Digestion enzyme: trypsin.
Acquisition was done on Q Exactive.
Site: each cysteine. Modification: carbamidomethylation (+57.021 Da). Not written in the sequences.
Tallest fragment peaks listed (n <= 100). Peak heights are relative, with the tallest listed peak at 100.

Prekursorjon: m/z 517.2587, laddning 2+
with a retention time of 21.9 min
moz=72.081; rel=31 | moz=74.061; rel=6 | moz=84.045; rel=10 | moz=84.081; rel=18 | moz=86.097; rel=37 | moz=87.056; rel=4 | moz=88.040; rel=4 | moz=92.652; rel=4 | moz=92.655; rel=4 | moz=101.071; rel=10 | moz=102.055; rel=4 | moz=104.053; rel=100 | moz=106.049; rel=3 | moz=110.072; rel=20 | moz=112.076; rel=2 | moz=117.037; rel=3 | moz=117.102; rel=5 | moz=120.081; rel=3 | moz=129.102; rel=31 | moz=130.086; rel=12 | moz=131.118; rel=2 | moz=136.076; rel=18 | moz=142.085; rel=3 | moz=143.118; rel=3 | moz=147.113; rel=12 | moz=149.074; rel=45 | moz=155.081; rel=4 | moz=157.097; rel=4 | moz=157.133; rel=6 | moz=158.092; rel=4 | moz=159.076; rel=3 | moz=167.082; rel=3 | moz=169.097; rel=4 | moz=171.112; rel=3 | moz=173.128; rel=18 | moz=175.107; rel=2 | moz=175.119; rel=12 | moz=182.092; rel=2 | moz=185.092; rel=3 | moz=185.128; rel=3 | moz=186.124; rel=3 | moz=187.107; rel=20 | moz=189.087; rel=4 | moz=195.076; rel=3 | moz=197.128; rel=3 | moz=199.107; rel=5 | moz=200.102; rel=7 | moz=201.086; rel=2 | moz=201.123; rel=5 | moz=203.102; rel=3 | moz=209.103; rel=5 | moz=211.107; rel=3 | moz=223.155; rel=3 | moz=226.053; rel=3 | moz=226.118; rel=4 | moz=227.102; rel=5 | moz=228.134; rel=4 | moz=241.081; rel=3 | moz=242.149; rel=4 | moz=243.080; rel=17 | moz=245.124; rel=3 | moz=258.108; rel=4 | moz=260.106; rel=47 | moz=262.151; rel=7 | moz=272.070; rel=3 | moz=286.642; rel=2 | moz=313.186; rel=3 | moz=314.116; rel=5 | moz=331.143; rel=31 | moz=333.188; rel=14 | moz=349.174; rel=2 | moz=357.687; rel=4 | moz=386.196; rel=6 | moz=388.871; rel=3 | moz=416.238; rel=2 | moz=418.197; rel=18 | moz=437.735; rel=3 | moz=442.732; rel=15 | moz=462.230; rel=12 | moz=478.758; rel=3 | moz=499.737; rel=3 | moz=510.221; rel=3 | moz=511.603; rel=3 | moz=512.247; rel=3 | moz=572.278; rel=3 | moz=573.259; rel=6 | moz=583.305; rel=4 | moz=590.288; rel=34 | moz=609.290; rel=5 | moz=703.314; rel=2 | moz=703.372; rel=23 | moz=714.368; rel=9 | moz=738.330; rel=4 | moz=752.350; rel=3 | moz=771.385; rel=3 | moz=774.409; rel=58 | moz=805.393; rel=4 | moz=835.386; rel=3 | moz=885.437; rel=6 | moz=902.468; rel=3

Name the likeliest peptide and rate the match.
1. MQAIQEASR	0.99

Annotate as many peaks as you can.
mz,ion
84.045,imm E-H2O
86.097,imm L/I
101.071,imm Q
102.055,imm E
104.053,imm M
157.133,int AI-CO
158.092,y1-NH3
159.076,int AS
175.119,y1
185.128,int AI
200.102,int QA
201.086,int EA
242.149,int IQ
243.080,b2-NH3
245.124,y2-NH3
258.108,int QE
260.106,b2
262.151,y2
286.642,y5-H2O²⁺
313.186,int QAI
314.116,b3-NH3
331.143,b3
333.188,y3
442.732,y8-H2O²⁺
462.230,y4
573.259,y5-NH3
590.288,y5
703.372,y6
774.409,y7
885.437,y8-NH3
902.468,y8